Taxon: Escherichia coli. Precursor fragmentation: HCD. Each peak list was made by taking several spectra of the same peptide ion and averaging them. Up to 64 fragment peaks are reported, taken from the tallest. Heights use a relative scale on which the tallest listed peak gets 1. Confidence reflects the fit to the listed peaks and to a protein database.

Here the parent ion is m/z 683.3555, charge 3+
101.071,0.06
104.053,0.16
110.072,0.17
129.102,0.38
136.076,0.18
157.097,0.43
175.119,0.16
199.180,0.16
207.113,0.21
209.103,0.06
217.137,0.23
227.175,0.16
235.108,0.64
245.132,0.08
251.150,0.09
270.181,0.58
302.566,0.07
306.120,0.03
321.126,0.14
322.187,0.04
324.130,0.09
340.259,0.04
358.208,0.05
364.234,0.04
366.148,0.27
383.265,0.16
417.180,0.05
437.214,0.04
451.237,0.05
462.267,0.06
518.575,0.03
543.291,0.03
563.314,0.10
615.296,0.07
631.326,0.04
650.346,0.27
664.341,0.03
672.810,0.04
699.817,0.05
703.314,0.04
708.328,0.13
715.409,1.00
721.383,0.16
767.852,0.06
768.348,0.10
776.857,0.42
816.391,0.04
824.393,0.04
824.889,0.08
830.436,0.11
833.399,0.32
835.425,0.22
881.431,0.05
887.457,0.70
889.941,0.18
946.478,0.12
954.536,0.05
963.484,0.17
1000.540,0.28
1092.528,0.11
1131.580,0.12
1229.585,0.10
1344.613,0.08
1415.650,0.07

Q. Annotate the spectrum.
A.
175.12 → y1 +R
462.27 → y4 +STV
563.31 → y5 +T
650.35 → y6 +S
721.38 → y7 +A
835.43 → y8 +N
963.48 → y9 +Q
1092.53 → y10 +E
1229.59 → y11 +H
615.30 → y11²⁺
1344.61 → y12 +D
672.81 → y12²⁺
1415.65 → y13 +A
708.33 → y13²⁺
776.86 → y14²⁺ +H
833.40 → y15²⁺ +L
889.94 → y16²⁺ +I
946.48 → y17²⁺ +L
631.33 → y17³⁺
157.10 → b1 +[+43.0058]-I
270.18 → b2 +L
383.27 → b3 +I
543.29 → b9²⁺
664.34 → b11²⁺ +QN
358.21 → y3-NH3
699.82 → y13-NH3²⁺
767.85 → y14-H2O²⁺
768.35 → y14-NH3²⁺
824.39 → y15-H2O²⁺
824.89 → y15-NH3²⁺
881.43 → y16-NH3²⁺
129.10 → a1
199.18 → internal-LI-CO
209.10 → internal-HA
227.18 → internal-LI
251.15 → internal-LH
322.19 → internal-LHA
324.13 → internal-HAD
340.26 → internal-LIL
364.23 → internal-ILH
437.21 → internal-LHAD
101.07 → Q immonium
110.07 → H immonium

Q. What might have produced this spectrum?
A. [+43.0058]-ILILHADHEQNASTSTVR (99%)